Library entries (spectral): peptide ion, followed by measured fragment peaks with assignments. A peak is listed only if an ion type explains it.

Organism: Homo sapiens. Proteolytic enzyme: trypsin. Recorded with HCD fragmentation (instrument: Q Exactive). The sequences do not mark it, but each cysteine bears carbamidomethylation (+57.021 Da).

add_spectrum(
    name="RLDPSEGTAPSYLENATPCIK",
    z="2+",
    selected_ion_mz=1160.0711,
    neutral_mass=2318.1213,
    data=[(129.1022, 0.04, "y1-H2O"), (130.0858, 0.02, "y1-NH3"), (133.0435, 0.03, "Imm-C(cam)"), (136.0756, 0.08, "Imm-Y"), (147.1126, 0.02, "y1"), (157.0970, 0.02, "internal-PS-CO"), (167.0821, 0.03, "internal-PS-H2O"), (185.0920, 0.03, "internal-PS"), (230.0964, 0.09, "internal-PC-CO"), (258.0903, 0.29, "internal-PC"), (260.1974, 0.08, "y2"), (371.1722, 0.16, "internal-PCI"), (385.2186, 1.00, "b3"), (420.2276, 0.09, "y3"), (465.2450, 0.04, "b4-NH3"), (517.2797, 0.96, "y4"), (618.3307, 0.09, "y5"), (689.3641, 0.04, "y6"), (698.3454, 0.09, "b6"), (803.4050, 0.06, "y7"), (851.4078, 0.08, "b16++"), (856.4149, 0.07, "b8"), (893.4201, 0.02, "b17-NH3++"), (899.4558, 0.03, "a9"), (927.4461, 0.24, "b9"), (932.4530, 0.03, "y8"), (1111.5334, 0.03, "b11"), (1151.0558, 0.07, "precursor-H2O++"), (1151.5592, 0.13, "precursor-NH3++"), (1274.6028, 0.06, "b12"), (1387.6749, 0.07, "b13"), (1392.6775, 0.03, "y12"), (1516.7329, 0.07, "b14"), (1701.7842, 0.03, "b16"), (1785.8423, 0.06, "b17-NH3"), (1802.8683, 0.15, "b17"), (1934.8876, 0.07, "y18")]
)
Confidence: 99%

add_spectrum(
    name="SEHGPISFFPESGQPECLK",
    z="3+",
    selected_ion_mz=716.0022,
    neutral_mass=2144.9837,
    data=[(110.0714, 0.09, "Imm-H"), (120.0808, 1.00, "Imm-F"), (129.1021, 0.11, "y1-H2O"), (130.0861, 0.06, "y1-NH3"), (133.0427, 0.06, "Imm-C(cam)"), (147.1126, 0.09, "y1"), (314.1340, 0.08, "internal-PES"), (354.1407, 0.07, "b3"), (387.1322, 0.13, "internal-PEC"), (411.1611, 0.09, "b4"), (420.2273, 0.11, "y3"), (499.2139, 0.08, "internal-PESGQ"), (572.7665, 0.12, "y10++"), (621.2991, 0.12, "b6"), (646.3207, 0.48, "y5"), (690.3177, 0.10, "b7-H2O"), (708.3336, 0.07, "b7"), (831.4009, 0.10, "y7"), (837.3870, 0.16, "b8-H2O"), (855.3976, 0.14, "b8"), (856.3956, 0.15, "b8 isotope"), (918.4316, 0.23, "y8"), (974.4701, 0.07, "a9"), (1002.4644, 0.15, "b9"), (1047.4716, 0.09, "y9"), (1144.5261, 0.20, "y10")]
)
Confidence: 99%

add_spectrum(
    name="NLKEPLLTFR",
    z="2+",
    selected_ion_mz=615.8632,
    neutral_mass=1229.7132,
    data=[(102.0551, 0.04, "Imm-E"), (120.0809, 0.10, "Imm-F"), (175.1187, 0.11, "y1"), (183.1486, 0.06, "internal-PL-CO"), (197.1272, 0.03, "internal-LT-H2O"), (200.1391, 0.53, "a2"), (211.1076, 0.03, "b2-NH3"), (211.1437, 0.07, "internal-PL"), (215.1385, 0.05, "internal-LT"), (228.1341, 0.10, "b2"), (240.1337, 0.11, "internal-KE-H2O"), (242.1857, 0.06, "internal-LK"), (258.1436, 0.04, "internal-KE"), (305.1595, 0.03, "y2-NH3"), (339.2022, 0.05, "b3-NH3"), (371.2295, 0.03, "internal-LKE"), (373.7301, 0.04, "y6++"), (423.2346, 0.04, "y3"), (467.2637, 0.04, "b4-H2O"), (468.2443, 0.07, "b4-NH3"), (485.2701, 0.13, "b4"), (502.3003, 0.04, "y8++"), (536.3185, 0.07, "y4"), (649.4041, 0.03, "y5"), (746.4541, 1.00, "y6"), (857.4828, 0.10, "y7-H2O"), (875.4962, 0.42, "y7"), (1003.5913, 0.25, "y8")]
)
Confidence: 99%

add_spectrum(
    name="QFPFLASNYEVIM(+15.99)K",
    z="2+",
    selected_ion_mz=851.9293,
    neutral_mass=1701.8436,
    data=[(101.0712, 0.18, "a1"), (102.0552, 0.07, "Imm-E"), (120.0808, 0.86, "Imm-F"), (129.1021, 0.29, "y1-H2O"), (130.0862, 0.13, "y1-NH3"), (136.0752, 0.15, "Imm-Y"), (147.1123, 0.24, "y1"), (185.1273, 0.10, "internal-LA"), (217.1331, 1.00, "internal-FP-CO"), (230.1497, 0.17, "y2-CH4SO"), (245.1281, 0.78, "internal-FP"), (248.1387, 0.97, "a2"), (258.1238, 0.39, "b2-H2O"), (259.1074, 0.07, "b2-NH3"), (276.1343, 0.32, "b2"), (294.1472, 0.43, "y2"), (343.2322, 0.11, "y3-CH4SO"), (356.1598, 0.43, "b3-NH3"), (358.2118, 0.32, "internal-PFL"), (373.1863, 0.08, "b3"), (407.2297, 0.26, "y3"), (429.2477, 0.15, "internal-PFLA"), (494.1867, 0.07, "internal-SNYE"), (503.2279, 0.18, "b4-NH3"), (506.2990, 0.11, "y4"), (616.3073, 0.07, "b5-NH3"), (714.3602, 0.07, "y12++"), (798.3974, 0.08, "y6"), (935.4791, 0.18, "y8-CH4SO"), (999.4811, 0.17, "y8"), (1006.5138, 0.24, "y9-CH4SO"), (1070.5118, 0.27, "y9"), (1183.5990, 0.17, "y10"), (1279.5946, 0.07, "b11-NH3"), (1363.7181, 0.21, "y12-CH4SO"), (1427.7208, 0.14, "y12")]
)
Confidence: 99%

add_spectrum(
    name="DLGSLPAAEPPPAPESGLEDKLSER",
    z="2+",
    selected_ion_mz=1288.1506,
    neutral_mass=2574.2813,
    data=[(141.1012, 0.03, "internal-PA-CO"), (169.0970, 0.14, "internal-PA"), (175.1186, 0.11, "y1"), (195.1126, 0.03, "internal-PP"), (201.1226, 0.04, "a2"), (227.1025, 0.05, "internal-EP"), (229.1184, 0.09, "b2"), (240.1328, 0.22, "internal-PAA"), (266.1511, 0.04, "internal-PPA"), (286.1399, 0.05, "b3"), (298.1391, 0.04, "internal-AEP"), (355.1617, 0.31, "b4-H2O"), (363.2025, 0.17, "internal-PPPA"), (369.1755, 0.46, "internal-PAAE"), (373.1721, 0.15, "b4"), (458.2615, 0.04, "a5"), (468.2446, 0.16, "b5-H2O"), (486.2634, 0.06, "b5"), (632.3724, 0.20, "y5"), (680.3402, 0.09, "y12++"), (707.3676, 0.03, "b8-H2O"), (764.3817, 0.05, "y14++"), (812.9109, 0.40, "y15++"), (826.4244, 0.04, "a9"), (836.4108, 0.13, "b9-H2O"), (854.4211, 0.10, "b9"), (861.4368, 1.00, "y16++"), (876.4418, 0.03, "y7"), (1045.5107, 0.09, "y20++"), (1133.5686, 0.04, "y10"), (1359.6656, 0.17, "y12"), (1721.8702, 0.45, "y16")]
)
Confidence: 99%